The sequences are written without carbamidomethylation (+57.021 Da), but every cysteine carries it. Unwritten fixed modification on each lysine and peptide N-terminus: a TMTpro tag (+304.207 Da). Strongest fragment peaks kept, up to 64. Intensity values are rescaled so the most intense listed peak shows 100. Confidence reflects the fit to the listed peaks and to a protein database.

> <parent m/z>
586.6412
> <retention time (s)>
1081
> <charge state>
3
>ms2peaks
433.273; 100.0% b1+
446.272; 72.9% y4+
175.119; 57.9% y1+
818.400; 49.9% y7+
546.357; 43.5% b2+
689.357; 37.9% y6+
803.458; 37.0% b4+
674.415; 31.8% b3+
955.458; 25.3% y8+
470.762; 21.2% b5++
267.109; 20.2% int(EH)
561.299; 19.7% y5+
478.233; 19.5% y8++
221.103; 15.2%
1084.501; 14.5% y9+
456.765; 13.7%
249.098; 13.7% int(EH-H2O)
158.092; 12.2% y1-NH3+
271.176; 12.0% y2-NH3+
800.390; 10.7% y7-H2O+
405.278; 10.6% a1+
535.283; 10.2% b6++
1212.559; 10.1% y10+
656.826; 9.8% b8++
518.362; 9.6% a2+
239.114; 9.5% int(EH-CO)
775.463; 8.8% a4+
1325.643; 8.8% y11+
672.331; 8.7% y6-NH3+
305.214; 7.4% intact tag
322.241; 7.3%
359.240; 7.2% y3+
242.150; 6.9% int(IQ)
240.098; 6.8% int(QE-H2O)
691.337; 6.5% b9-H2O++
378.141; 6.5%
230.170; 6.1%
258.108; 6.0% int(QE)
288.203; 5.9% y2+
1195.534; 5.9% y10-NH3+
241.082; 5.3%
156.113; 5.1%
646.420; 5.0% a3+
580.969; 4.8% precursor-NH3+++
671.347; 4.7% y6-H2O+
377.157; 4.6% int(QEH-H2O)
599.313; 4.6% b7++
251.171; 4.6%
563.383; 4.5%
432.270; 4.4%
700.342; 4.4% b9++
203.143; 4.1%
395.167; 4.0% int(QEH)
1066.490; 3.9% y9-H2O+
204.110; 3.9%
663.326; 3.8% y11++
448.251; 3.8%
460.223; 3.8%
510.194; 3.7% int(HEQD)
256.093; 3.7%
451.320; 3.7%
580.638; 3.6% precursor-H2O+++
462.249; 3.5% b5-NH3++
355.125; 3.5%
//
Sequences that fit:
* QIQEHEQDSALR (confident)
Modified residues: only the fixed ones; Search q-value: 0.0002; Protein: Serine/threonine-protein kinase TAO2 (Taok2, Q9JLS3); Taxon: Rattus norvegicus

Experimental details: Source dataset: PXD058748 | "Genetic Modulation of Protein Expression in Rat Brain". The sample comes from Rattus norvegicus. Recorded for this sample: material: whole brain. Digested with trypsin. Spectra were acquired by HCD fragmentation; the instrument was Orbitrap Fusion.